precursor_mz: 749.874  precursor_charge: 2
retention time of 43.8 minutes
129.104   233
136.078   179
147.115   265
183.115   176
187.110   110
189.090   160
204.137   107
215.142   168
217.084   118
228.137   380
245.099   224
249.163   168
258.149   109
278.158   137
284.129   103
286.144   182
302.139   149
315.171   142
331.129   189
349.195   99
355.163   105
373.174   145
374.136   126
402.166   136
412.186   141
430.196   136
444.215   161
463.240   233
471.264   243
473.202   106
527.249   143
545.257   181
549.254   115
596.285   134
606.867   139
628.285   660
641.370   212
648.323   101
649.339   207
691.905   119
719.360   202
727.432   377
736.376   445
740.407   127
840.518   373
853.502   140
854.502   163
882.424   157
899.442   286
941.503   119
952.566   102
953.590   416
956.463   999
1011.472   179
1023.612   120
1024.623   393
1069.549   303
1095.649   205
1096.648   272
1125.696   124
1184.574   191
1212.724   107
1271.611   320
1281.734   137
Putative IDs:
  GAVSDLGYSSVNAMK, probability 99%
Mods: none | Molecular formula: C63H103N17O23S | Theoretical neutral mass: 1497.7133 Da | Explained intensity: 38% | Bonds covered: 11 of 14 | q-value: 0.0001 | From protein: Phosphate-binding protein (pstS, A0A1D2LUP7) | Residues: 270-284 | Measured neutral mass: 1497.733 Da
Fragment matches: y9 (956.463), y7 (736.376), b3 (228.137), y12 (1271.611), y10 (1069.549), y8 (899.442), y1 (147.115), y1-H2O (129.104), y4 (463.240), y6 (649.339), y11 (1184.574), imm Y (136.078), VSD internal (302.139), b4 (315.171), b5-H2O (412.186), y2 (278.158), b5 (430.196), AVS internal (258.149), VSD-H2O internal (284.129), y3 (349.195)
Another precursor seems to contribute: DGLSTAIIGRPNVGK/2 at m/z 749.44, with y2 (204.137), b3 (286.144), b4 (373.174), y7 (727.432), y8 (840.518), y11 (1125.696), y12 (1212.724)

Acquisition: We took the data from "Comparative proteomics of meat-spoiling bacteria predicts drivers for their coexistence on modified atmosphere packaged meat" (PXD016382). Sample details: material: bacterial cells; medium: meat simulation medium; time: exponential growth phase. The protein sample was treated with trypsin for digestion. Instrument: Q Exactive HF-X, HCD.